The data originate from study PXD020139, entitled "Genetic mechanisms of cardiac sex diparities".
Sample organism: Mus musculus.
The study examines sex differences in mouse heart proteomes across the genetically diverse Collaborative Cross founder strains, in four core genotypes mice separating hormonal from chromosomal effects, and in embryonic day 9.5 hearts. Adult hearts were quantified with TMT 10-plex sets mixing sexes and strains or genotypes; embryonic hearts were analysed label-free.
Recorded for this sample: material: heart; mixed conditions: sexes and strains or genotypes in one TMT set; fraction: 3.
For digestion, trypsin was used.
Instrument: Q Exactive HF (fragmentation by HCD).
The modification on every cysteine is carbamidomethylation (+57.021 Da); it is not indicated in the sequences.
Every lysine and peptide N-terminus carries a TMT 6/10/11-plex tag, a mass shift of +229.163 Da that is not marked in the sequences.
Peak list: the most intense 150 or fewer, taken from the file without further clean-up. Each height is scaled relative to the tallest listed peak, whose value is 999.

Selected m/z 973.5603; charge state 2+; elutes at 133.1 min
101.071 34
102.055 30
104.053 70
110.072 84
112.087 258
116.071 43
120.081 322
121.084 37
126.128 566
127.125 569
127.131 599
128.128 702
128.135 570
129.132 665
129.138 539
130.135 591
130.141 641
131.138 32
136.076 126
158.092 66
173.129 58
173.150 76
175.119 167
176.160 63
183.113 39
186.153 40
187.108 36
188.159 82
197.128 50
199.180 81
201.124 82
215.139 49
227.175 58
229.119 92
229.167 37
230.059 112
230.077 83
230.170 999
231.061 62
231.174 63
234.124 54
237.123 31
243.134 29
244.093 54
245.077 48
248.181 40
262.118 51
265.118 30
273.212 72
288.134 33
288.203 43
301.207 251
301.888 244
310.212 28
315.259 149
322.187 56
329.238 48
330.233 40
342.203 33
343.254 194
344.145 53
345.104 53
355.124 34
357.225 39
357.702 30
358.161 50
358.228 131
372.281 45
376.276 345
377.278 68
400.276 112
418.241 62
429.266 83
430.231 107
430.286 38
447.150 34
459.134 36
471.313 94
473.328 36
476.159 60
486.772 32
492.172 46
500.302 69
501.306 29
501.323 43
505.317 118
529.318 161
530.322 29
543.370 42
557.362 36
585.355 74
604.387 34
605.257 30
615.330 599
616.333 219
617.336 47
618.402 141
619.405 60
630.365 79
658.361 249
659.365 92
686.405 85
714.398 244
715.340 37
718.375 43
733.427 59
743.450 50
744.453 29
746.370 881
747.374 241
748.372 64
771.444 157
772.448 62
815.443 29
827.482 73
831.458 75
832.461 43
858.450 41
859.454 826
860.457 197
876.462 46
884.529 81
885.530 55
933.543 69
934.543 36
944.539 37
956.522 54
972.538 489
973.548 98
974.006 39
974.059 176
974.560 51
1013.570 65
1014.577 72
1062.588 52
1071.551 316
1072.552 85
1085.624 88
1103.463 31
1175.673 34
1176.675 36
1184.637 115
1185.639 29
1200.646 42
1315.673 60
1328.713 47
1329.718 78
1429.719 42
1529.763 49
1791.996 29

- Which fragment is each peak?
  y1: 376.276
y2: 505.317
y3: 618.402
y4: 733.427
y6: 933.543
y7: 1062.588
y8: 1175.673
b1: 301.207
b2: 400.276
b3: 529.318
b4: 658.361
b5: 771.444
b6: 884.529
b7: 1013.570
b10: 1328.713
a1: 273.212
a2: 372.281
a3: 501.323
a4: 630.365
a5: 743.450
E immonium: 102.055
cleaved tag: 230.170
reporter ion: 126.128
reporter ion: 127.125
reporter ion: 127.131
reporter ion: 128.128
reporter ion: 128.135
reporter ion: 129.132
reporter ion: 129.138
reporter ion: 130.135
reporter ion: 130.141
reporter ion: 131.138
cleaved tag 13C: 231.174
y1 13C: 377.278
b3 13C: 530.322
y3 13C: 619.405
b4 13C: 659.365
a5 13C: 744.453
b5 13C: 772.448
b6 13C: 885.530
y6 13C: 934.543
b7 13C: 1014.577
y8 13C: 1176.675

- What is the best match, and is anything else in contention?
  AVEELLESLDLEK, probability 0.99

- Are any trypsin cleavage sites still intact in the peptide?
  It has none.